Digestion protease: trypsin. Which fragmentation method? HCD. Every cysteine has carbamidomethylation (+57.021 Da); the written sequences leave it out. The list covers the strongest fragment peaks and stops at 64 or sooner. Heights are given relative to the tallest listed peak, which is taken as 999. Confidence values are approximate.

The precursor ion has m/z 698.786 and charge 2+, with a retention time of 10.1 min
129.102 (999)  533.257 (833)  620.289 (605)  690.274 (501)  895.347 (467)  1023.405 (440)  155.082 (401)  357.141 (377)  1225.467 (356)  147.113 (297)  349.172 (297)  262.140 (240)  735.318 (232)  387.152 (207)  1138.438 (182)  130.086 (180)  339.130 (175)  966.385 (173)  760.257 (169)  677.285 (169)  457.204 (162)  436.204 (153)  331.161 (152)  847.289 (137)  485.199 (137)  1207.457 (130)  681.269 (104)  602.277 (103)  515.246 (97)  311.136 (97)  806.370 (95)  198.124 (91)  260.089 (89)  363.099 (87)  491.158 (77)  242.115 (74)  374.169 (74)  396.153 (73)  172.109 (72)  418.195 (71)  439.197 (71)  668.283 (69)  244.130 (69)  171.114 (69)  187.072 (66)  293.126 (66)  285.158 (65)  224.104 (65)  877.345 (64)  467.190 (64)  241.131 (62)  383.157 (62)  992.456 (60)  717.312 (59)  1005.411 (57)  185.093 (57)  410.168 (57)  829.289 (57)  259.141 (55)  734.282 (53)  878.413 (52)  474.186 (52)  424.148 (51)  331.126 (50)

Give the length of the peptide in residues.
Number of residues: 13.

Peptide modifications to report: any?
Yes, the peptide is modified: carbamylation on the N-terminus.

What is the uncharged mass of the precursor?
The value is 1395.557 Da, the product of (m/z − 1.00728) and 2.

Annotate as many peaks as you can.
129.102	y1-H2O+
130.086	y1-NH3+
147.113	y1+
172.109	b1+
185.093	int(SP)
241.131	b2-H2O+
242.115	b2-NH3+
244.130	y2-H2O+
259.141	b2+
260.089	int(SDG)
262.140	y2+
331.126	int(SDGA)
331.161	y3-H2O+
349.172	y3+
357.141	b3-NH3+
363.099	int(CDS)
374.169	b3+
387.152	int(DSPS)
418.195	y4-H2O+
424.148	b8-NH3++
436.204	y4+
485.199	b5-NH3+
515.246	y5-H2O+
533.257	y5+
602.277	y6-H2O+
620.289	y6+
690.274	parent-NH3++
717.312	y7-H2O+
735.318	y7+
760.257	b7-NH3+
847.289	b8-NH3+
877.345	y8-H2O+
895.347	y8+
966.385	y9+
1023.405	y10+
1138.438	y11+
1207.457	y12-H2O+
1225.467	y12+

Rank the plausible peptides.
(carb)-KSDGACDSPSSDK, confident, 99%

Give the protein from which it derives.
Tyrosine-protein kinase BAZ1B (BAZ1B, Q9UIG0), residues 151 to 163.

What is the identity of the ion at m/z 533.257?
Assignment for m/z 533.257: y5+, i.e. the last 5 residues (PSSDK), charge 1+.

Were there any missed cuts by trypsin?
Missed cleavages: 1; C-terminal to K1.

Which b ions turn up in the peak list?
b1, b2 and b3.